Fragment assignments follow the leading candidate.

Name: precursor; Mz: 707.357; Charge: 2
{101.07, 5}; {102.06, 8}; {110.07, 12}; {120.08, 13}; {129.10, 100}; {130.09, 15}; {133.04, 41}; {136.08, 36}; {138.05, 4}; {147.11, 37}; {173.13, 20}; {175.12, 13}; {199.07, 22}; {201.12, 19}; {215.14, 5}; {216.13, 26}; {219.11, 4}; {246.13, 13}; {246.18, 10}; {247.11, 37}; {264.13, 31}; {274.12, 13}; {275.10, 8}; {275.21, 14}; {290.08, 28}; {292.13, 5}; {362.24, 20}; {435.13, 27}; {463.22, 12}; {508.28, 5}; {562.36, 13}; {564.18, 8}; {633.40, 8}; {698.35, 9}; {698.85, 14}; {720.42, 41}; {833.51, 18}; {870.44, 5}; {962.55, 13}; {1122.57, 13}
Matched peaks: 101.07 [a1], 102.06 [immonium E], 129.10 [y1-H2O], 130.09 [y1-NH3], 133.04 [immonium C(cam)], 136.08 [immonium Y], 147.11 [y1], 173.13 [internal LS-CO], 201.12 [internal LS], 216.13 [internal SK], 264.13 [a2], 274.12 [b2-H2O], 275.10 [b2-NH3], 275.21 [y2], 290.08 [internal C[+57.0215]E], 292.13 [b2], 362.24 [y3], 435.13 [b3-NH3], 562.36 [y5], 564.18 [b4-NH3], 633.40 [y6], 698.35 [precursor-H2O^2], 698.85 [precursor-H2O^2 13C], 720.42 [y7], 833.51 [y8], 962.55 [y9], 1122.57 [y10]
Putative peptide: QYC[+57.0215]ELSASLSKK (99%)
Theoretical neutral mass: 1412.6970 Da
Share of listed intensity explained: 79%
Bond coverage: 9 of 11
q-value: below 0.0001
Residues the ladder does not order: Q1-Y2, S8-L9

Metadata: The sample analysed here came from Arabidopsis thaliana. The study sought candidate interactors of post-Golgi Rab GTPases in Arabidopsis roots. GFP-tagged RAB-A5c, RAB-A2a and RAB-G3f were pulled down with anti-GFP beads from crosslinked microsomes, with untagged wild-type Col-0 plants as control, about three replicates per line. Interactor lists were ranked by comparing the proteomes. Experimental condition: strain: Col-0; material: roots; treatment: naphthyl acetic acid; dose: 5 µM; time: 3 days after treatment (17 days growth); medium: 0.3x Murashige and Skoog, 1% sucrose, liquid; extract: anti-GFP co-immunoprecipitation of crosslinked microsomes. The peptides result from digestion with trypsin. The experiment used Q Exactive as its mass spectrometer.